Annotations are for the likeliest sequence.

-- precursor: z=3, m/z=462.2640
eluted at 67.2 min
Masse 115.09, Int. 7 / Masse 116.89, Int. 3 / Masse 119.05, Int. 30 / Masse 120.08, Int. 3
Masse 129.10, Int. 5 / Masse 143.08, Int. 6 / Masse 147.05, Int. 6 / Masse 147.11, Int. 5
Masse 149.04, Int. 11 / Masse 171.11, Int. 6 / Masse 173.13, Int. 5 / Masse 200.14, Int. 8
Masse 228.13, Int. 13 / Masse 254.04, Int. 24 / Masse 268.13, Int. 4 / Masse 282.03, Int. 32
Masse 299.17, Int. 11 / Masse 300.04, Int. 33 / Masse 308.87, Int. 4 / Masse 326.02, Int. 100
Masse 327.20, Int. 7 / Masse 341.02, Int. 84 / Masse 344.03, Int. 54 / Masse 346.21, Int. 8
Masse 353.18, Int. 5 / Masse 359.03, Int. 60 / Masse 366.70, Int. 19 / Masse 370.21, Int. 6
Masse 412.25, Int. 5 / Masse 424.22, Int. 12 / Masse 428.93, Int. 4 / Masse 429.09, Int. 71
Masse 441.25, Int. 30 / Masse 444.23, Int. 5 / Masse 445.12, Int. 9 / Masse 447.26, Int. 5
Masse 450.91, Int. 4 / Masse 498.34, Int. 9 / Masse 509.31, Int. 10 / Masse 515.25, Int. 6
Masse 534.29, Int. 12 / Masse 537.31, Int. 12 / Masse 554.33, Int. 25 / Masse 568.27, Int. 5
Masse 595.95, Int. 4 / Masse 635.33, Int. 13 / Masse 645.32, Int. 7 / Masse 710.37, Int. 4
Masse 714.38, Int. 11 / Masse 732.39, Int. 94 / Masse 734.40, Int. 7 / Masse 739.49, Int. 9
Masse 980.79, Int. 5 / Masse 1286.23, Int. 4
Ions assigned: 147.11: y1, 346.21: y4, 447.26: y5, 534.29: y6, 635.33: y7, 732.39: y8, 366.70: y8^2+, 143.08: b2, 327.20: b4, 441.25: b5, 554.33: b6, 129.10: y1-18, 200.14: y2-18, 714.38: y8-18, 424.22: b5-17, 537.31: b6-17, 115.09: a2, 299.17: internal ALN, 370.21: internal AALN, 412.25: internal ALNI
Proposed peptides:
1) AAALNIVPTSTGAAK	99%
Modified residues: none | Formula: C60H105N17O20 | Theoretical neutral mass: 1383.7722 Da | Intensity explained: 32% | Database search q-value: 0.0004 | Order not shown by the fragments: A3-L4, G12-A14

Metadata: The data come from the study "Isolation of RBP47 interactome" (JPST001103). Sample: Arabidopsis thaliana. Sample conditions: material: leaf; extract: anti-GFP immunoprecipitate, on-bead tryptic digest. The protease here was trypsin. For these measurements the instrument was LTQ Orbitrap.